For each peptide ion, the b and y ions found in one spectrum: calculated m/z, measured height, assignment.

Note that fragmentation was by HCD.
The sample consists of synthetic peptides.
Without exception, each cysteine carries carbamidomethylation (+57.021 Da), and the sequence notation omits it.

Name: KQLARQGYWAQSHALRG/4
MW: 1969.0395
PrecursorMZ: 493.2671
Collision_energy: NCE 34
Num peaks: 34
232.140 82 y2
257.161 76 b2
277.164 596 y5²⁺
299.195 33 b5²⁺
320.680 364 y6²⁺
345.224 263 y3
370.245 30 b3
377.873 11 b9³⁺
384.709 86 y7²⁺
391.735 32 b7²⁺
416.262 999 y4
420.228 232 y8²⁺
444.239 14 b11³⁺
473.267 96 b8²⁺
510.596 22 y13³⁺
513.267 172 y9²⁺
518.936 21 b13³⁺
534.275 151 y14³⁺
553.320 509 y5
566.307 248 b9²⁺
571.969 621 y15³⁺
594.799 25 y10²⁺
601.825 195 b10²⁺
614.655 549 y16³⁺
640.353 565 y6
665.854 65 b11²⁺
709.370 36 b12²⁺
768.411 258 y7
800.908 83 y14²⁺
839.448 156 y8
857.450 41 y15²⁺
945.526 23 b8
1025.528 30 y9
1202.643 12 b10

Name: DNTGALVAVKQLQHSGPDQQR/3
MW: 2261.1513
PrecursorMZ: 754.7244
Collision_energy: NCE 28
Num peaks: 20
175.119 589 y1
230.077 433 b2
331.125 108 b3
431.236 169 y3
459.183 154 b5
572.267 139 b6
647.318 146 y11²⁺
700.337 210 y6
711.366 454 y12²⁺
738.402 158 b14²⁺
742.373 221 b8
760.900 411 y13²⁺
787.369 400 y7
796.419 999 y14²⁺
845.953 934 y15²⁺
902.495 702 y16²⁺
916.469 123 b18²⁺
938.013 332 y17²⁺
966.524 722 y18²⁺
1017.048 310 y19²⁺

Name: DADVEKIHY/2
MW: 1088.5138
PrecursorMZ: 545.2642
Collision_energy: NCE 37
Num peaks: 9
182.081 341 y1
187.071 284 b2
302.098 301 b3
319.140 999 y2
432.224 150 y3
454.727 379 b8²⁺
560.319 133 y4
689.362 171 y5
788.430 76 y6

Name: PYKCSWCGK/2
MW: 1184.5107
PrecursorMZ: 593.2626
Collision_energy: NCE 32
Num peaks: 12
147.113 999 y1
204.134 273 y2
261.123 332 b2
364.165 326 y3
463.205 333 y7²⁺
544.736 373 y8²⁺
549.249 189 b4
550.244 217 y4
637.276 205 y5
797.307 652 y6
925.402 743 y7
1088.465 361 y8

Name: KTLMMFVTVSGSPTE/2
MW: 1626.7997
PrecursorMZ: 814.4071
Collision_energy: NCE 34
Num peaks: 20
148.060 61 y1
230.150 17 b2
249.108 263 y2
343.234 14 b3
346.161 999 y3
433.193 64 y4
474.274 35 b4
476.753 10 b8²⁺
490.214 10 y5
577.246 39 y6
605.315 67 b5
676.315 12 y7
752.383 58 b6
777.362 14 y8
851.452 80 b7
952.499 51 b8
1051.568 42 b9
1138.600 15 b10
1195.621 8 b11
1282.653 30 b12

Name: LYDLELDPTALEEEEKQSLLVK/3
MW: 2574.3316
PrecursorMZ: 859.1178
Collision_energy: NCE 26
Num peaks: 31
147.113 45 y1
246.181 66 y2
277.155 287 b2
359.265 53 y3
392.182 734 b3
472.349 19 y4
505.266 89 b4
559.381 29 y5
634.308 163 b5
687.440 40 y6
722.898 23 y12²⁺
747.392 69 b6
808.941 16 y14²⁺
815.535 24 y7
857.467 999 y15²⁺
862.419 50 b7
914.981 560 y16²⁺
944.578 25 y8
971.523 742 y17²⁺
1036.044 590 y18²⁺
1073.620 39 y9
1092.586 301 y19²⁺
1150.099 679 y20²⁺
1202.663 34 y10
1231.631 81 y21²⁺
1331.705 63 y11
1444.789 56 y12
1515.826 28 y13
1616.874 18 y14
1713.927 58 y15
1828.954 19 y16

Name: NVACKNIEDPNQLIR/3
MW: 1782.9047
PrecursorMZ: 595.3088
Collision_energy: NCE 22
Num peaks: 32
175.119 25 y1
214.119 198 b2
285.156 30 b3
288.203 17 y2
344.166 3 b6²⁺
370.724 172 y6²⁺
400.708 17 b7²⁺
401.287 22 y3
428.238 61 y7²⁺
445.186 8 b4
465.229 45 b8²⁺
492.759 4 y8²⁺
522.743 53 b9²⁺
529.346 17 y4
549.301 4 y9²⁺
573.281 3 b5
643.389 16 y5
670.370 24 y11²⁺
687.324 26 b6
692.320 10 b12²⁺
740.441 175 y6
748.862 13 b13²⁺
750.385 126 y12²⁺
785.904 999 y13²⁺
800.408 31 b7
835.438 14 y14²⁺
855.468 121 y7
929.451 22 b8
984.511 50 y8
1044.478 69 b9
1097.595 3 y9
1211.638 5 y10

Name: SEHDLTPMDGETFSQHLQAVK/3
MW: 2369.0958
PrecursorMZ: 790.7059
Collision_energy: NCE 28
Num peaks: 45
147.113 268 y1
217.082 16 b2
246.181 116 y2
317.218 182 y3
348.214 83 y6²⁺
354.141 238 b3
390.680 30 b7²⁺
445.277 151 y4
455.759 107 y8²⁺
469.168 379 b4
513.714 21 b9²⁺
529.293 118 y9²⁺
542.224 76 b10²⁺
558.361 149 y5
579.817 220 y10²⁺
582.252 364 b5
606.745 28 b11²⁺
644.338 26 y11²⁺
657.269 95 b12²⁺
672.849 182 y12²⁺
683.299 617 b6
695.420 202 y6
730.362 87 y13²⁺
774.320 25 b14²⁺
780.352 27 b7
823.478 118 y7
844.409 999 y15²⁺
894.933 370 y16²⁺
906.878 69 b16²⁺
910.510 321 y8
951.475 139 y17²⁺
963.420 90 b17²⁺
1008.988 240 y18²⁺
1026.420 95 b9
1027.450 121 b18²⁺
1057.579 199 y9
1062.968 169 b19²⁺
1077.518 60 y19²⁺
1083.441 34 b10
1112.502 88 b20²⁺
1158.627 145 y10
1212.484 90 b11
1313.531 92 b12
1344.691 69 y12
1459.718 24 y13

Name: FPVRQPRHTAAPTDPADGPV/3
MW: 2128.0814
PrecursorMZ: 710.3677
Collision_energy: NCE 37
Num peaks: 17
215.139 473 y2
245.128 12 b2
272.160 91 y3
387.187 9 y4
500.298 23 b4
555.277 28 y6
560.312 9 b9²⁺
595.831 39 b10²⁺
628.357 14 b5
631.349 123 b11²⁺
730.399 38 b13²⁺
787.913 999 b14²⁺
836.439 25 b15²⁺
871.958 42 b16²⁺
881.510 14 b7
929.471 165 b17²⁺
957.982 122 b18²⁺

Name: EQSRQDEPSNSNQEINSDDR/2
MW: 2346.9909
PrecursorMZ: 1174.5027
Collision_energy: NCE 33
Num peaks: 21
175.119 553 y1
258.108 22 b2
290.146 907 y2
405.173 17 y3
492.205 63 y4
501.242 101 b4
606.248 131 y5
629.300 49 b5
719.332 171 y6
744.327 999 b6
848.374 29 y7
873.370 467 b7
976.433 54 y8
1045.952 24 y18²⁺
1057.454 17 b9
1090.476 20 y9
1109.981 154 y19²⁺
1171.497 20 b10
1177.508 70 y10
1475.636 236 y13
1604.678 163 y14

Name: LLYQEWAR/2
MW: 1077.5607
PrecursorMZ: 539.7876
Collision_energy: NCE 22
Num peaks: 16
175.119 42 y1
227.175 463 b2
246.156 44 y2
345.172 9 y5²⁺
390.239 64 b3
426.704 457 y6²⁺
432.235 86 y3
483.246 65 y7²⁺
518.297 31 b4
561.278 180 y4
647.340 25 b5
689.337 269 y5
833.419 10 b6
852.400 999 y6
904.456 10 b7
965.484 97 y7

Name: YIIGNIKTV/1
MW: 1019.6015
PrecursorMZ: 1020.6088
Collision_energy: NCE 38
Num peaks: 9
219.134 76 y2
277.155 999 b2
347.229 261 y3
390.239 96 b3
447.260 88 b4
561.303 126 b5
631.377 31 y6
674.387 62 b6
903.530 18 b8

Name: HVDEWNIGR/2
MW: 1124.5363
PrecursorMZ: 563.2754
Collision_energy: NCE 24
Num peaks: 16
175.119 21 y1
232.140 32 y2
237.135 730 b2
345.224 17 y3
352.162 75 b3
459.267 46 y4
481.204 64 b4
494.746 9 y8²⁺
645.347 99 y5
667.283 22 b5
774.389 112 y6
781.326 26 b6
889.416 999 y7
894.410 31 b7
951.432 16 b8
988.485 290 y8

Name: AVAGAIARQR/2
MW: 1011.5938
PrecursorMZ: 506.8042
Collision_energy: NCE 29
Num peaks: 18
171.113 980 b2
175.119 674 y1
242.150 196 b3
299.171 188 b4
303.178 213 y2
322.204 53 y5²⁺
370.208 282 b5
386.233 231 y7²⁺
421.751 999 y8²⁺
471.286 308 y9²⁺
483.293 137 b6
530.316 214 y4
643.400 131 y5
710.431 220 b8
714.437 48 y6
771.458 265 y7
838.489 353 b9
842.495 512 y8